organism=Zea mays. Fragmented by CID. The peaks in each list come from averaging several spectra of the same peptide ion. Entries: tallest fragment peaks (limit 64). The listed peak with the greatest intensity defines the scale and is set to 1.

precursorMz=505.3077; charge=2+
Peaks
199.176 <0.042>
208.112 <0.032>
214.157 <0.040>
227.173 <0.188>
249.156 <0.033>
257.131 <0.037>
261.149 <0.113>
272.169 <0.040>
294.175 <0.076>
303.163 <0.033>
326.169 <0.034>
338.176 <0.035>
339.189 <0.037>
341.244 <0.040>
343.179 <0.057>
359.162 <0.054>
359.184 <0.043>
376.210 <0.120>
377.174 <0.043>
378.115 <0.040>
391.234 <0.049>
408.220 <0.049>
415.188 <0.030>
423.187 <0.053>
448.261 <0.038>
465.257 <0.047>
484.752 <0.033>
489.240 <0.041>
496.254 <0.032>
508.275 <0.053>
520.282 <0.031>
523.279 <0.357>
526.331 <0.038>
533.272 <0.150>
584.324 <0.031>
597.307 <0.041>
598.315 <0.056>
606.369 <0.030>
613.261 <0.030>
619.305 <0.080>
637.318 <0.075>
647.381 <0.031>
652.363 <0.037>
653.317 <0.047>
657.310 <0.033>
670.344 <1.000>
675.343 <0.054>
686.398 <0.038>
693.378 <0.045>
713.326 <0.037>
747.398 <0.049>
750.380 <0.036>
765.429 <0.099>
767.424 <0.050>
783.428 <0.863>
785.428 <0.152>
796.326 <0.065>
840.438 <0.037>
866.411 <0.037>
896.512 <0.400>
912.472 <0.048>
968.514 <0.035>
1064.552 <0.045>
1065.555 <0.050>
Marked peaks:
670.34  y5
783.43  y6
896.51  y7
523.28  y4
227.17  b2
376.21  y3
359.16  internal FQT-H2O
408.22  internal IFF
653.32  y5-NH3
377.17  internal FQT
359.18  y3-NH3
199.18  a2
Proposed sequence: ILIFFQTK
Estimated probability: 99%
Elemental formula: C51H80N10O11
Share of listed intensity explained: 56%
Stretches of unproven order: Q6-K8